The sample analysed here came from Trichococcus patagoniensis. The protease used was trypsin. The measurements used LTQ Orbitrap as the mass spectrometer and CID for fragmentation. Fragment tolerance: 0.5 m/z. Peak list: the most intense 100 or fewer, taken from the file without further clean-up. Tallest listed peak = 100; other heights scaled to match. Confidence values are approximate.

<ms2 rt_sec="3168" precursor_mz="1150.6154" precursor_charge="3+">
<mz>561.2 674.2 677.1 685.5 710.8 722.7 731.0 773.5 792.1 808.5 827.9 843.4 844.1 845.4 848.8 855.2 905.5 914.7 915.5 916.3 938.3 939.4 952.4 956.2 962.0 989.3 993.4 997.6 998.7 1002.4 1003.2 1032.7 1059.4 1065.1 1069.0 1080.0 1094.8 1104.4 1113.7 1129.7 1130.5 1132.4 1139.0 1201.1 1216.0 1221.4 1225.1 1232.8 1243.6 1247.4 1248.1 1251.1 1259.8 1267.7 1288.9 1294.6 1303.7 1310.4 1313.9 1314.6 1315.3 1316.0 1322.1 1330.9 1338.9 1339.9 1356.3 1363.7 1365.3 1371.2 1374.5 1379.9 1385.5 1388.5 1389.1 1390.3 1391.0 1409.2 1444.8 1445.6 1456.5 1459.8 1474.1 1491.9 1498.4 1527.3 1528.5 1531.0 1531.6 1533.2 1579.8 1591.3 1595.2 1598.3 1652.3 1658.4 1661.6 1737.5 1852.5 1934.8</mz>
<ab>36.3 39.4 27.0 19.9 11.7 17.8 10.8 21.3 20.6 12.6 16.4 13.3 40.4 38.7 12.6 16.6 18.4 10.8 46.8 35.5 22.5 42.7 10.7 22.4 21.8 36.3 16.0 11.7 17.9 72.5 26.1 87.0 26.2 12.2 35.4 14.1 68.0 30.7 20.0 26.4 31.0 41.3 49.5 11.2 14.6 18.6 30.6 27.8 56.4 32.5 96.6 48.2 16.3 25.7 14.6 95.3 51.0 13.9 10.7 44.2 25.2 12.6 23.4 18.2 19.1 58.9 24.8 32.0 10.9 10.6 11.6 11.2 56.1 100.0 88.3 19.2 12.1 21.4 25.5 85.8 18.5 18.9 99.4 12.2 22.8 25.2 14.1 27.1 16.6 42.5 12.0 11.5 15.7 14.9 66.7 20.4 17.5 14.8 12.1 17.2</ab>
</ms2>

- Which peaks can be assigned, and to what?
  561.2: y(5); 674.2: y(6); 773.5: y(7); 844.1: y(8); 915.5: y(9); 1002.4: y(10); 1130.5: y(11); 1243.6: y(12); 1314.6: y(13); 1385.5: y(14); 1456.5: y(15); 1248.1: y(26)++; 1661.6: y(33)++; 956.2: b(8); 962.0: b(18)++; 997.6: b(19)++; 1104.4: b(22)++; 1225.1: b(24)++; 1303.7: b(26)++; 1338.9: b(27)++; 1388.5: b(28)++; 1445.6: b(29)++; 1474.1: b(30)++; 1652.3: b(33)++; 938.3: b(8)-H2O; 843.4: y(18)++ or b(7); 1032.7: y(22)++ or b(20)++

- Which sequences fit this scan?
  1. QQDETKLLPIGYFGSSTGAAAALQSAAVLGDEIK | 90%